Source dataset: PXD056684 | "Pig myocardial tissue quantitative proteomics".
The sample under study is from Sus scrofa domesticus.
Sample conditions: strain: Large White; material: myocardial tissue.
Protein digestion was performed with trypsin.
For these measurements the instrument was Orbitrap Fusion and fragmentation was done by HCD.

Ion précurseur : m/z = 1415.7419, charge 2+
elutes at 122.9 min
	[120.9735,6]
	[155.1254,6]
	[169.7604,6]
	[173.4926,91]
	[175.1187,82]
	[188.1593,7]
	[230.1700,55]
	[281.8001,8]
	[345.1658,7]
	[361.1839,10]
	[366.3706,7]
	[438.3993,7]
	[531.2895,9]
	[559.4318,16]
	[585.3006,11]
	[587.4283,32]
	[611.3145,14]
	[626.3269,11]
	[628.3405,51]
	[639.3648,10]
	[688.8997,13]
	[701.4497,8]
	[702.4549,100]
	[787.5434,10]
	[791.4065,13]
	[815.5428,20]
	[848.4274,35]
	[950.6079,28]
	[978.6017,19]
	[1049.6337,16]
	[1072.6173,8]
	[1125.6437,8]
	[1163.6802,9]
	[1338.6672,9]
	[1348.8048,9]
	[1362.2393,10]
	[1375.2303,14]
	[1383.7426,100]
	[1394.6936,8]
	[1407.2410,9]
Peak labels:
* 175.12 = y1
* 361.18 = y3
* 531.29 = y5
* 628.34 = y6
* 791.41 = y7
* 587.43 = b1
* 702.45 = b2
* 815.54 = b3
* 978.60 = b4
* 1049.63 = b5
* 1163.68 = b6
* 611.31 = y6-NH3
* 559.43 = a1
* 787.54 = a3
* 950.61 = a4
* 1383.74 = precursor-CH4SO^2+
* 1407.24 = precursor-NH3^2+
* 230.17 = tag ion
Assignment: [+229.1629]-K[+229.1629]DLYANNVLSGGTTM[+15.9949]YPGIADR, 0.99
Modifications: a TMT 6/10/11-plex tag on the N-terminus, a TMT 6/10/11-plex tag on K1 and oxidation on M15; Calculated mass: 2829.4737 Da; Backbone bonds with an ion: 11 of 21; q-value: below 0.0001